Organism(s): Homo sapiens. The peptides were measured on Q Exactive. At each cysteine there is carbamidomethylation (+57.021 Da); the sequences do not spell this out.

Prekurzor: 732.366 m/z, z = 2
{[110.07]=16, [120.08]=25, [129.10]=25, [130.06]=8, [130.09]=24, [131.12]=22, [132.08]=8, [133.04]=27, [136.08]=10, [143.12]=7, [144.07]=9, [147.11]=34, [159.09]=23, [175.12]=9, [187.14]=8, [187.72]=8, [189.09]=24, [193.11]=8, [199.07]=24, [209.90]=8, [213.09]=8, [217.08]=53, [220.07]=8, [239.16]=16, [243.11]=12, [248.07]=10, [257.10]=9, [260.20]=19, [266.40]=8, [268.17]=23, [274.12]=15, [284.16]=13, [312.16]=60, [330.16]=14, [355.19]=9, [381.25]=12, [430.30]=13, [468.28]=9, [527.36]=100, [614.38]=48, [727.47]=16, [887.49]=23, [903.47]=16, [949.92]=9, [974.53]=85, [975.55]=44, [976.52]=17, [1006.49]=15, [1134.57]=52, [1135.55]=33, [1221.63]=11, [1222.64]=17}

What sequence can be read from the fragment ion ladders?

The neutral mass of the precursor (m/z 732.366, 2+) is 1462.717 Da.

Take water plus a proton (19.018) as the start and read the y series from the C-terminus:
y1 147.11: +128.09 = K
y2 260.20: +113.09 = L/I
y4 430.30: +170.10 = a mass that would fit A + V, or G + L/I
y5 527.36: +97.06 = P
y6 614.38: +87.02 = S
y7 727.47: +113.09 = L/I
y8 887.49: +160.02 = C(+57.02)
y9 974.53: +87.04 = S
y10 1134.57: +160.04 = C(+57.02)
The gap from the last y ion to the whole peptide (MH+) is 329.15, which corresponds to a stretch that the mass alone does not identify

Reading the b ions from the N-terminus, with a proton (1.007) as the start:
b2 217.08: +216.07 = a mass that would fit D + T, or E + S
b3 330.16: +113.08 = L/I

Result: {216.07}LCSCLSP{170.10}LK, incomplete where a mass is shown. L stands for leucine or isoleucine, which have the same mass.

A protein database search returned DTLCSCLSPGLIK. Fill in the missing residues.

216.07: DT, 216.075 by calculation
170.10: GL, 170.106 by calculation
Its calculated mass is 1462.716 Da, and the precursor gives 1462.717.

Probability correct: 99%
Fragment ions:
ion	m/z
y1-H2O	129.10
y1-NH3	130.09
immonium C(cam)	133.04
y1	147.11
a2	189.09
b2-H2O	199.07
b2	217.08
internal CS-CO	220.07
internal CS	248.07
y2	260.20
internal PGL	268.17
internal LC	274.12
b3-H2O	312.16
b3	330.16
internal LSPG	355.19
internal PGLI	381.25
y4	430.30
y5	527.36
y6	614.38
y7	727.47
y8	887.49
y9	974.53
y9 M+1	975.55
y10	1134.57
y10 M+1	1135.55